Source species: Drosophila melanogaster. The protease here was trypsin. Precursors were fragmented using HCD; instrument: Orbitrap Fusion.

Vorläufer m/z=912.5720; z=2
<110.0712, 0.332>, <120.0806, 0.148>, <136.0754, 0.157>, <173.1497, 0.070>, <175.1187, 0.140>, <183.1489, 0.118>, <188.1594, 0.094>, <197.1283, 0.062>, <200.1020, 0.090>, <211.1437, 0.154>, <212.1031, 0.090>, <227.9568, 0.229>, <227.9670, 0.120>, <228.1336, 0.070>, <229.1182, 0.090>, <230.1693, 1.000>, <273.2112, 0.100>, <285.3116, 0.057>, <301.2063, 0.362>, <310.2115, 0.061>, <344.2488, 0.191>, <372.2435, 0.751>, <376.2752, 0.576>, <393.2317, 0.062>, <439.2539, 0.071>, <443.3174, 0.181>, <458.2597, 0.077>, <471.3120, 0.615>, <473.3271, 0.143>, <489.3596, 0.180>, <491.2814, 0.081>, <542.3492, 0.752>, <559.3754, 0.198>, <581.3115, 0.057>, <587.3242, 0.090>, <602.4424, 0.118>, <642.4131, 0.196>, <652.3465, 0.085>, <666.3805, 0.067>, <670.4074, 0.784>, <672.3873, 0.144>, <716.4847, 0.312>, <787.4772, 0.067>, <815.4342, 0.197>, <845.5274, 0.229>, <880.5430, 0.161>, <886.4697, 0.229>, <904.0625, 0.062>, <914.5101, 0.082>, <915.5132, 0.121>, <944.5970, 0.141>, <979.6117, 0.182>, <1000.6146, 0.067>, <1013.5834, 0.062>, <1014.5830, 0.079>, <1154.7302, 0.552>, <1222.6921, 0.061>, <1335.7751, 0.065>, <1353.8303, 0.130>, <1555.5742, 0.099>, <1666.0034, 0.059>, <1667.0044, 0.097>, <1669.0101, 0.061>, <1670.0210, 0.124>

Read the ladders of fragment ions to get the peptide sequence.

Precursor m/z 912.5720 at 2+ works out to 1823.129 Da neutral mass.

y series, read from the C-terminus, starting from water plus a proton (19.018):
y1 376.2752: +357.2574 = K(+229.16)
y2 489.3596: +113.0844 = L/I
y3 602.4424: +113.0828 = L/I
y4 716.4847: +114.0423 = N
y5 845.5274: +129.0427 = E
y6 944.5970: +99.0696 = V
y8 1154.7302: +210.1332 = possibly L/I + P
y10 1353.8303: +199.1001 = possibly A + Q
Subtracting the last y ion from MH+: 470.31 = possibly L/I + Q, after taking off the terminal +229.16

b series, read from the N-terminus, starting from a proton (1.007):
b1 301.2063: +300.1990 = A with the terminal +229.16
b2 372.2435: +71.0372 = A
b3 471.3120: +99.0685 = V
b4 542.3492: +71.0372 = A
b5 670.4074: +128.0582 = Q
b7 880.5430: +210.1356 = possibly L/I + P
b8 979.6117: +99.0687 = V
b10 1222.6921: +243.0804 = possibly D + Q, or E + N
b11 1335.7751: +113.0830 = L/I
Gap between the last b ion and the whole peptide (MH+, less water): 470.35 = possibly K(+229.16) + L/I

What the steps support is (tmt)-AAVAQ(210.1356 Da)VENLLK(tmt); they leave the rest open. L = Leu or Ile.

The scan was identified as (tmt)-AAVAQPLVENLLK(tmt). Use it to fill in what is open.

210.1356: PL, 210.137 by calculation
Calculated mass 1823.129 Da; observed 1823.129 Da.

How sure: high
Peak labels: internal PL-CO (183.1489), internal AQ (200.1020), internal PL (211.1437), internal NL (228.1336), internal VE (229.1182), cleaved tag (230.1693), a1 (273.2112), b1 (301.2063), internal PLV (310.2115), a2 (344.2488), b2 (372.2435), y1 (376.2752), internal PLVE (439.2539), a3 (443.3174), b3 (471.3120), y2 (489.3596), b4 (542.3492), y3 (602.4424), a5 (642.4131), internal PLVENL (666.3805), b5 (670.4074), y4 (716.4847), y5 (845.5274), b7 (880.5430), precursor-NH3++ (904.0625), y6 (944.5970), b8 (979.6117), y8 (1154.7302), b10 (1222.6921), b11 (1335.7751), y10 (1353.8303)